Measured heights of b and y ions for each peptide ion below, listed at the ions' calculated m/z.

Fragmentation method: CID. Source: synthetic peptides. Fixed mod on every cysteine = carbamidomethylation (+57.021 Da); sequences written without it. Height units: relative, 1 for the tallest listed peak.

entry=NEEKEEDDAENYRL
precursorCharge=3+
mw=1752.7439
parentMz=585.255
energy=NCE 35
226.14  0.12 "y3^2"
244.09  0.21 "b2"
251.12  0.01 "b4^2"
283.16  0.04 "y4^2"
288.20  0.15 "y2"
347.68  0.06 "y5^2"
373.14  0.08 "b3"
380.16  0.02 "b6^2"
383.20  0.13 "y6^2"
437.67  0.09 "b7^2"
440.71  0.05 "y7^2"
451.27  0.39 "y3"
495.19  0.36 "b8^2"
498.23  0.08 "y8^2"
501.23  0.02 "b4"
530.71  0.53 "b9^2"
565.31  0.93 "y4"
595.23  0.12 "b10^2"
627.27  0.01 "y10^2"
630.27  0.03 "b5"
652.25  0.19 "b11^2"
691.32  0.16 "y11^2"
694.35  0.67 "y5"
733.78  0.08 "b12^2"
755.84  1.00 "y12^2"
759.32  0.08 "b6"
765.39  0.14 "y6"
811.83  0.47 "b13^2"
820.36  0.07 "y13^2"
874.34  0.07 "b7"
880.42  0.11 "y7"
989.37  0.11 "b8"
995.44  0.03 "y8"
1060.41  0.12 "b9"
1124.49  0.01 "y9"
1189.45  0.03 "b10"
1253.53  0.01 "y10"
1303.49  0.01 "b11"

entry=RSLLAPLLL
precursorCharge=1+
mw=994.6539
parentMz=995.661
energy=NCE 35
357.22  0.04 "b3"
358.27  0.01 "y3"
455.32  0.19 "y4"
470.31  0.14 "b4"
526.36  0.04 "y5"
541.35  0.26 "b5"
638.40  0.03 "b6"
639.44  0.01 "y6"
751.48  0.31 "b7"
752.53  0.04 "y7"
839.56  0.01 "y8"
864.57  1.00 "b8"

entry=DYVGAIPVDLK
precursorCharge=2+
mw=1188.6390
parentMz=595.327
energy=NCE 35
260.20  0.02 "y2"
279.10  0.36 "b2"
286.18  0.01 "y5^2"
375.22  0.03 "y3"
378.17  0.30 "b3"
378.24  0.30 "y7^2"
435.19  0.07 "b4"
456.28  0.16 "y9^2"
474.29  0.01 "y4"
506.22  0.31 "b5"
537.81  0.01 "y10^2"
571.34  0.71 "y5"
619.31  0.46 "b6"
684.43  0.38 "y6"
716.36  0.01 "b7"
755.47  0.12 "y7"
812.49  1.00 "y8"
815.43  0.03 "b8"
911.56  0.40 "y9"
930.46  0.03 "b9"
1043.54  0.03 "b10"

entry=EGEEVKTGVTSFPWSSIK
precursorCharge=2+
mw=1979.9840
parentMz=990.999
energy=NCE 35
316.11  0.02 "b3"
347.23  0.02 "y3"
434.26  0.08 "y4"
445.16  0.05 "b4"
465.23  0.01 "b9^2"
515.76  0.01 "b10^2"
544.22  0.12 "b5"
559.27  0.01 "b11^2"
576.31  0.01 "y10^2"
604.82  0.01 "y11^2"
620.34  0.04 "y5"
655.34  0.02 "y12^2"
672.32  0.05 "b6"
681.33  0.01 "b13^2"
717.39  0.70 "y6"
719.39  0.26 "y13^2"
768.92  0.28 "y14^2"
773.37  0.14 "b7"
774.37  0.06 "b14^2"
830.39  0.06 "b8"
833.45  0.12 "y15^2"
861.40  0.01 "b16^2"
864.46  0.23 "y7"
897.97  0.04 "y16^2"
917.95  0.03 "b17^2"
926.48  0.38 "y17^2"
929.46  0.28 "b9"
951.49  0.31 "y8"
1030.51  0.05 "b10"
1052.54  0.65 "y9"
1117.54  0.09 "b11"
1151.61  0.14 "y10"
1208.63  0.69 "y11"
1264.61  0.27 "b12"
1309.68  1.00 "y12"
1361.66  0.01 "b13"
1437.77  0.40 "y13"
1536.84  0.08 "y14"
1547.74  0.04 "b14"
1634.77  0.03 "b15"
1665.88  0.01 "y15"
1721.80  0.02 "b16"
1794.93  0.01 "y16"
1834.89  0.04 "b17"

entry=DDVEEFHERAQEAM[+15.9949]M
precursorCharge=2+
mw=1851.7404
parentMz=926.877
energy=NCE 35
297.09  0.05 "y2"
330.13  0.08 "b3"
368.13  0.05 "y3"
459.17  0.05 "b4"
491.21  0.01 "y8^2"
497.17  0.04 "y4"
501.20  0.01 "b8^2"
579.25  0.03 "b9^2"
588.21  0.07 "b5"
614.77  0.07 "b10^2"
625.23  0.03 "y5"
633.27  0.04 "y10^2"
678.79  0.20 "b11^2"
696.27  0.04 "y6"
697.79  0.07 "y11^2"
735.28  0.09 "b6"
743.32  0.45 "b12^2"
762.32  0.13 "y12^2"
778.83  0.90 "b13^2"
811.85  0.61 "y13^2"
852.35  1.00 "b14^2"
852.37  1.00 "y7"
869.36  0.26 "y14^2"
872.34  0.22 "b7"
981.41  0.32 "y8"
1001.38  0.23 "b8"
1118.47  0.39 "y9"
1157.49  0.18 "b9"
1228.52  0.20 "b10"
1265.54  0.21 "y10"
1356.58  0.28 "b11"
1394.58  0.07 "y11"
1485.62  0.22 "b12"
1523.63  0.03 "y12"
1556.66  0.16 "b13"
1622.69  0.01 "y13"
1703.70  0.01 "b14"

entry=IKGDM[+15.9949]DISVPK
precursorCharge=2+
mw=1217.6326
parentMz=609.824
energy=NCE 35
242.19  0.11 "b2"
244.17  0.36 "y2"
272.18  0.01 "y5^2"
281.14  0.01 "b5^2"
299.21  0.01 "b3"
343.23  0.02 "y3"
395.19  0.01 "b7^2"
403.21  0.01 "y7^2"
414.23  0.09 "b4"
430.27  0.10 "y4"
460.72  0.01 "y8^2"
489.23  0.01 "y9^2"
536.77  0.02 "b10^2"
543.35  0.17 "y5"
553.28  0.54 "y10^2"
561.27  0.04 "b5"
658.38  0.09 "y6"
676.30  0.17 "b6"
789.38  0.07 "b7"
805.41  0.12 "y7"
876.41  0.04 "b8"
920.44  0.03 "y8"
975.48  0.75 "b9"
977.46  1.00 "y9"
1072.53  0.02 "b10"
1105.56  0.01 "y10"

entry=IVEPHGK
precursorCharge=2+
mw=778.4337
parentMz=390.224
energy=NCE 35
147.11  0.02 "y1"
204.13  0.03 "y2"
213.16  0.38 "b2"
219.63  0.01 "y4^2"
284.15  0.01 "y5^2"
288.66  0.01 "b5^2"
317.17  0.02 "b6^2"
333.68  0.05 "y6^2"
341.19  0.05 "y3"
342.20  0.11 "b3"
438.25  0.29 "y4"
439.26  0.04 "b4"
567.29  1.00 "y5"
576.31  0.03 "b5"
633.34  0.02 "b6"
666.36  0.17 "y6"

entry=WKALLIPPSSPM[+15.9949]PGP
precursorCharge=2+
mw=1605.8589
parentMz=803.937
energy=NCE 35
270.14  0.02 "y3"
315.18  0.01 "b2"
386.22  0.01 "b3"
417.18  0.01 "y4"
460.29  0.01 "b8^2"
499.30  0.01 "b4"
514.23  0.01 "y5"
547.32  0.01 "b10^2"
601.27  0.01 "y6"
612.39  0.03 "b5"
669.37  0.01 "b12^2"
688.30  0.02 "y7"
717.89  0.01 "b13^2"
725.47  0.72 "b6"
746.41  0.02 "b14^2"
785.35  0.10 "y8"
822.52  0.02 "b7"
882.40  1.00 "y9"
919.58  0.02 "b8"
995.49  0.04 "y10"
1006.61  0.01 "b9"
1093.64  0.01 "b10"
1108.57  0.01 "y11"
1190.69  0.01 "b11"
1221.65  0.01 "y12"
1292.69  0.01 "y13"
1337.73  0.05 "b12"

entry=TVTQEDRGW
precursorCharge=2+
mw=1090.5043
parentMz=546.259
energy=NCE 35
201.12  0.23 "b2"
205.10  0.04 "y1"
262.12  0.06 "y2"
267.13  0.01 "y4^2"
302.17  0.07 "b3"
395.68  0.02 "y6^2"
415.70  0.01 "b7^2"
418.22  0.03 "y3"
430.23  0.03 "b4"
444.21  0.01 "b8^2"
446.20  0.99 "y7^2"
495.74  0.02 "y8^2"
533.25  0.12 "y4"
559.27  0.03 "b5"
662.29  0.23 "y5"
674.30  0.02 "b6"
790.35  0.17 "y6"
830.40  0.10 "b7"
887.42  0.09 "b8"
891.40  1.00 "y7"
990.46  0.01 "y8"

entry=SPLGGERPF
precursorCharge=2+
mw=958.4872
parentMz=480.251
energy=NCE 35
166.09  0.02 "y1"
185.09  0.11 "b2"
263.14  0.10 "y2"
274.64  0.01 "y4^2"
298.18  0.22 "b3"
303.16  0.01 "y5^2"
349.19  0.01 "b7^2"
355.20  0.13 "b4"
388.21  0.32 "y7^2"
397.71  0.07 "b8^2"
412.22  0.03 "b5"
419.24  0.07 "y3"
436.73  0.42 "y8^2"
541.26  0.03 "b6"
548.28  0.06 "y4"
605.30  0.33 "y5"
662.33  1.00 "y6"
697.36  0.11 "b7"
775.41  0.28 "y7"
794.42  0.01 "b8"

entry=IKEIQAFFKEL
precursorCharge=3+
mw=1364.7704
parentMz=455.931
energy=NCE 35
132.10  0.03 "y1"
186.12  0.02 "b3^2"
195.12  0.01 "y3^2"
242.19  0.07 "b2"
261.14  0.03 "y2"
268.66  0.08 "y4^2"
306.69  0.37 "b5^2"
342.19  0.88 "y5^2"
342.21  0.88 "b6^2"
371.23  0.13 "b3"
377.71  0.56 "y6^2"
389.24  0.18 "y3"
415.74  0.30 "b7^2"
441.74  0.49 "y7^2"
484.31  0.05 "b4"
489.28  0.02 "b8^2"
498.28  0.04 "y8^2"
536.31  1.00 "y4"
553.32  0.13 "b9^2"
562.80  0.06 "y9^2"
612.37  0.15 "b5"
617.85  0.16 "b10^2"
626.85  0.40 "y10^2"
683.38  0.82 "y5"
683.41  0.82 "b6"
754.41  0.61 "y6"
830.48  0.03 "b7"
882.47  0.01 "y7"
977.55  0.01 "b8"

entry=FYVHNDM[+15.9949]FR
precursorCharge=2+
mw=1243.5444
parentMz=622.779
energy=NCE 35
175.12  0.01 "y1"
311.14  0.37 "b2"
322.19  0.02 "y2"
331.16  0.01 "b5^2"
410.21  0.07 "b3"
418.18  0.84 "y6^2"
462.19  0.01 "b7^2"
467.71  1.00 "y7^2"
469.22  0.21 "y3"
535.72  0.01 "b8^2"
547.27  0.25 "b4"
549.25  0.27 "y8^2"
584.25  0.16 "y4"
661.31  0.08 "b5"
698.29  0.72 "y5"
776.34  0.15 "b6"
835.35  0.86 "y6"
923.37  0.04 "b7"
934.42  0.31 "y7"
1070.44  0.03 "b8"
1097.48  0.01 "y8"

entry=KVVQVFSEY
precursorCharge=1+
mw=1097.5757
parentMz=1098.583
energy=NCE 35
311.12  0.01 "y2"
327.24  0.05 "b3"
398.16  0.01 "y3"
455.30  0.04 "b4"
545.22  0.04 "y4"
554.37  0.24 "b5"
644.29  0.02 "y5"
701.43  0.36 "b6"
772.35  0.06 "y6"
788.47  0.23 "b7"
871.42  0.05 "y7"
917.51  1.00 "b8"
970.49  0.01 "y8"